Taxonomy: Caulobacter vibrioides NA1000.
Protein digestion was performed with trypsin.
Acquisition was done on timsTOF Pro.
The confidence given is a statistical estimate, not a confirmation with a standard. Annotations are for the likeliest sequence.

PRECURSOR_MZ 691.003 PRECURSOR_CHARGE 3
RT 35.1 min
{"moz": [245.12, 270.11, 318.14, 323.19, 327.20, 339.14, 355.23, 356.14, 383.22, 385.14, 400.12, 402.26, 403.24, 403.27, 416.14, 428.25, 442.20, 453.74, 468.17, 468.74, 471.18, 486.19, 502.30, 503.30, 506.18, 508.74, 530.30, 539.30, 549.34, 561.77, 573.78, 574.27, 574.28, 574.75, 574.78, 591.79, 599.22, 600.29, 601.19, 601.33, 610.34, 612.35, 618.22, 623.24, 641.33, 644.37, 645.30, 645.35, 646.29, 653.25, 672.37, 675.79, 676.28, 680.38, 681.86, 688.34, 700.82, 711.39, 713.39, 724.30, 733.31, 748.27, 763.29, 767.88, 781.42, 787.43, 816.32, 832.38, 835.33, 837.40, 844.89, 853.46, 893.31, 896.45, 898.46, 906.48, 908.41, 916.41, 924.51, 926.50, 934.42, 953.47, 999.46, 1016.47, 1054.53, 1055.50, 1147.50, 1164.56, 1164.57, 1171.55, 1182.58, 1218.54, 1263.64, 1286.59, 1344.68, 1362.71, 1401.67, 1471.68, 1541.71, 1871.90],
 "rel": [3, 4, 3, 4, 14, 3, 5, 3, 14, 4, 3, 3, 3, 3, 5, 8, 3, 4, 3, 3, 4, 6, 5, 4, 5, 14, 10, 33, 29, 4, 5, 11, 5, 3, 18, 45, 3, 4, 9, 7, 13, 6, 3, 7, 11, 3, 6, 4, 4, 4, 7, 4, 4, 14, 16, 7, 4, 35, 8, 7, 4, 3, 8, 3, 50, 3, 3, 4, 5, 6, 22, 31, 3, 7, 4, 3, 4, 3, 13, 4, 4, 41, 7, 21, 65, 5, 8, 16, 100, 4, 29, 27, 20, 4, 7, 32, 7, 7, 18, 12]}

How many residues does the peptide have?
21 residues in total.

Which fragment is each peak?
539.30,y_5
610.34,y_6 +A
711.39,y_7 +T
853.46,y_9 +AA
924.51,y_10 +A
1541.71,y_16
844.89,y_17^2 +F
383.22,b_4
530.30,b_5 +F
601.33,b_6 +A
672.37,b_7 +A
1016.47,b_10 +NDD
1147.50,b_11 +M
1218.54,b_12 +A
906.48,y_10-H2O
999.46,b_10-NH3
355.23,a_4
502.30,a_5
644.37,a_7
403.24,internal AIFA
416.14,internal ANDD

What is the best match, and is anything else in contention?
PTAIFAANDDMAAATAGVAHR (prob. 99%)